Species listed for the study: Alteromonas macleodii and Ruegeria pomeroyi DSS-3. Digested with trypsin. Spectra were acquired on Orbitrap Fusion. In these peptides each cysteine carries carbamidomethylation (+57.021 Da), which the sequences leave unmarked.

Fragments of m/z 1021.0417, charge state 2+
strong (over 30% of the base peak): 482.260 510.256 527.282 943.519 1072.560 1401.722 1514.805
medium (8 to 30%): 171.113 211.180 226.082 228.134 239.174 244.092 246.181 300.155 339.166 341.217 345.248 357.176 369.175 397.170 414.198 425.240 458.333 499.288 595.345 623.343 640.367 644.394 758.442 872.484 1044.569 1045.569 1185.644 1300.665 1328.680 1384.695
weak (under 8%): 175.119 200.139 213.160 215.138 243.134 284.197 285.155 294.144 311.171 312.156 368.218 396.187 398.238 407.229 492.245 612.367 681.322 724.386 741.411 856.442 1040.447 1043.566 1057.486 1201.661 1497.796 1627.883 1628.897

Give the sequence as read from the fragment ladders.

The neutral mass calculated from the precursor m/z 1021.0417 and charge 2+ is 2040.069 Da.

The y series goes from the C-terminus, and its starting value is water plus a proton (19.018):
y2 246.181: +227.163 = maybe K + V; order not shown
y3 345.248: +99.067 = V
y4 458.333: +113.085 = L/I
y(n) 644.394: +186.061 = maybe W, or A + D, or E + G; order not shown
y(n) 758.442: +114.048 = N
y(n) 872.484: +114.042 = N
y(n) 943.519: +71.035 = A
y(n) 1072.560: +129.041 = E
y(n) 1185.644: +113.084 = L/I
y(n) 1300.665: +115.021 = D
y(n) 1401.722: +101.057 = T
y(n) 1514.805: +113.083 = L/I
y(n) 1627.883: +113.078 = L/I
What is left from the last y ion to MH+: 413.19 = unidentified residues

Take a proton (1.007) as the start and read the b series from the N-terminus:
b2 171.113: +170.106 = maybe A + V, or G + L/I; order not shown
b3 300.155: +129.042 = E
b4 414.198: +114.043 = N
b5 527.282: +113.084 = L/I
b6 640.367: +113.085 = L/I
b7 741.411: +101.044 = T
b8 856.442: +115.031 = D

Reading, N- to C-terminus: (170.106 Da)ENLLTDLEANN(186.061 Da)LV(227.163 Da) (unresolved stretches are given as masses). I and L are not distinguished.

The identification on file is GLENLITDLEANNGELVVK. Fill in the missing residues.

GL accounts for the 170.106 gap (calc. 170.106).
GE accounts for the 186.061 gap (calc. 186.064).
VK accounts for the 227.163 gap (calc. 227.163).
Total: 2040.074 Da calculated, 2040.069 Da from the precursor.

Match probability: 0.99
Explained peaks:
* 171.11 = b2
* 200.14 = int. NL-CO
* 213.16 = int. LV
* 215.14 = int. IT
* 226.08 = int. EN-H2O
* 228.13 = int. NL
* 243.13 = int. LE
* 244.09 = int. EN
* 246.18 = y2
* 300.16 = b3
* 339.17 = int. LEN-H2O
* 341.22 = int. NLI
* 345.25 = y3
* 357.18 = int. LEN
* 396.19 = b4-H2O
* 397.17 = b4-NH3
* 414.20 = b4
* 458.33 = y4
* 499.29 = a5
* 510.26 = b5-NH3
* 527.28 = b5
* 612.37 = a6
* 623.34 = b6-NH3
* 640.37 = b6
* 644.39 = y6
* 724.39 = b7-NH3
* 741.41 = b7
* 758.44 = y7
* 856.44 = b8
* 872.48 = y8
* 943.52 = y9
* 1072.56 = y10
* 1185.64 = y11
* 1300.67 = y12
* 1384.70 = y13-NH3
* 1401.72 = y13
* 1514.81 = y14
* 1627.88 = y15
* 1628.90 = y15 M+1